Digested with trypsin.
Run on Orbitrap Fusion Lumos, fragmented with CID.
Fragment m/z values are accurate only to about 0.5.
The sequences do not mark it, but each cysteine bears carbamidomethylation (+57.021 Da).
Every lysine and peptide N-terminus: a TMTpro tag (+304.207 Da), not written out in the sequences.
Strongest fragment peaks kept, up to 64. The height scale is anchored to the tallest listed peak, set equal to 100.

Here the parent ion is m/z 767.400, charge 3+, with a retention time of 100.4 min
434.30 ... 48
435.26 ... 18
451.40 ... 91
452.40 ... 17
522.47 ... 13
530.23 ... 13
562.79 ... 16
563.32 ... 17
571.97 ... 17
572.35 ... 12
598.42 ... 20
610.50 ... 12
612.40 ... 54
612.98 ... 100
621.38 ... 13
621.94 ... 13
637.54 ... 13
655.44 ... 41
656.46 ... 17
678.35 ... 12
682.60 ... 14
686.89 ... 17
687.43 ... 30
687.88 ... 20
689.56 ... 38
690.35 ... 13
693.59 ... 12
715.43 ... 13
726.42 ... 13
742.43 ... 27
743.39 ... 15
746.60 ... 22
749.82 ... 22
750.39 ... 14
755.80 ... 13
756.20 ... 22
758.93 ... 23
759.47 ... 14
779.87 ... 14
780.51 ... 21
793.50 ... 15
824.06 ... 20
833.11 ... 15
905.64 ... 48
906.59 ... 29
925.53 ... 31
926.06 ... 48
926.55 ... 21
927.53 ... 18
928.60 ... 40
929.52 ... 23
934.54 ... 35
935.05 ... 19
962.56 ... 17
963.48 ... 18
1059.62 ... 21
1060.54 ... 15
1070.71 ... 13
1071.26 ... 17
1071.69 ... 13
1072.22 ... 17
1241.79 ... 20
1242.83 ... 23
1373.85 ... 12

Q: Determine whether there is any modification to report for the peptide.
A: Yes, it carries oxidation on M15.

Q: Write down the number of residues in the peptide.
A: Length: 16 residues.

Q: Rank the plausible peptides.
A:
1) LQSFFGGTVMGESGM[Oxidation]K (confident)

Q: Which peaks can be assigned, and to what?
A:
y(1)+	451.40
y(1)+ iso1	452.40
b(8)++	571.97
y(2)+	598.42
b(9)-H2O++	612.40
b(9)++ or y(9)-H2O++	621.38
y(3)+	655.44
y(3)+ iso1	656.46
b(10)++	686.89
b(11)++	715.43
y(4)+	742.43
y(4)+ iso1	743.39
b(12)++	779.87
b(4)+	780.51
b(15)++	925.53
y(6)+	928.60
y(6)+ iso1	929.52
y(7)+	1059.62
y(7)+ iso1	1060.54
b(9)+	1241.79
y(11)+	1373.85

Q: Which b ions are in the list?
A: b4, b8, b9, b10, b11, b12 and b15.

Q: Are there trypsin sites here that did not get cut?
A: None present.

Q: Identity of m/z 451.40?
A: The m/z 451.40 peak is y(1)+, meaning the last residue (K), charge 1+.